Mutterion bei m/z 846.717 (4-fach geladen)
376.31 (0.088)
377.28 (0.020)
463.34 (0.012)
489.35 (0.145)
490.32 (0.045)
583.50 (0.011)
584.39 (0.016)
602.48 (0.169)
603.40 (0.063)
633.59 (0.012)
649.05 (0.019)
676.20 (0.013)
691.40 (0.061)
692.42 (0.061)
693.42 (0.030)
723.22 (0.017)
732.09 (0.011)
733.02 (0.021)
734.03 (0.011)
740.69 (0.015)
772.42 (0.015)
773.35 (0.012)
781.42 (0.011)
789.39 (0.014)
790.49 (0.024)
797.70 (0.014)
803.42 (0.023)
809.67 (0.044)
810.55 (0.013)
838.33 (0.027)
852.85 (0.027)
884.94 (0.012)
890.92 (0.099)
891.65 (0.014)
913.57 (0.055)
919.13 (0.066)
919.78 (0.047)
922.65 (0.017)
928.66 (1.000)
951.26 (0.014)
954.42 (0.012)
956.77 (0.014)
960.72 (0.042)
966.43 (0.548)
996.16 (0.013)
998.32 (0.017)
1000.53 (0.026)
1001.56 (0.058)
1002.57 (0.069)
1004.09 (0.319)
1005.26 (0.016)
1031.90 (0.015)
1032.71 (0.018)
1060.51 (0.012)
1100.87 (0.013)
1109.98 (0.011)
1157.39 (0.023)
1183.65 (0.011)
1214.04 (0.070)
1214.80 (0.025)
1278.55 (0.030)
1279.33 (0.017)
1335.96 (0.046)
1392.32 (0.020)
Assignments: {"y3": 602.48, "y2": 489.35, "y1": 376.31, "y3 13C": 603.40, "y2 13C": 490.32, "y1 13C": 377.28}
Best match: [+229.1629]-IIGPLEDSELFNQDDFHLLENIILK[+229.1629]
ID confidence: 90%
Calculated monoisotopic mass: 3382.8430 Da
Intensity explained: 14%
Order taken from the database: I1-I22

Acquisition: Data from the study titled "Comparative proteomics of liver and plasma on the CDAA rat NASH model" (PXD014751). Material from Rattus norvegicus was analysed. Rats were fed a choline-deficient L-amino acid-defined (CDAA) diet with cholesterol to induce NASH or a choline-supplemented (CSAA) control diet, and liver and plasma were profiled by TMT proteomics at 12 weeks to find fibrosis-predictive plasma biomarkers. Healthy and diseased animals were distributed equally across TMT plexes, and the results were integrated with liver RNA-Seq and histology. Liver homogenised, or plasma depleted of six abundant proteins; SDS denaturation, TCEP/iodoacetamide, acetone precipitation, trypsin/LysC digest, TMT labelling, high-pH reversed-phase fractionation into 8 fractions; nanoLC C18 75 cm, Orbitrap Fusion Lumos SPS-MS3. Experimental condition: strain: Han Wistar (RjHan:WI); time: 12 weeks on diet; diet: CDAA and CSAA animals mixed in one TMT plex. Protein cleavage by trypsin. MS instrument: Orbitrap Fusion Lumos | fragmentation: CID. Fragment tolerance: 0.5 m/z.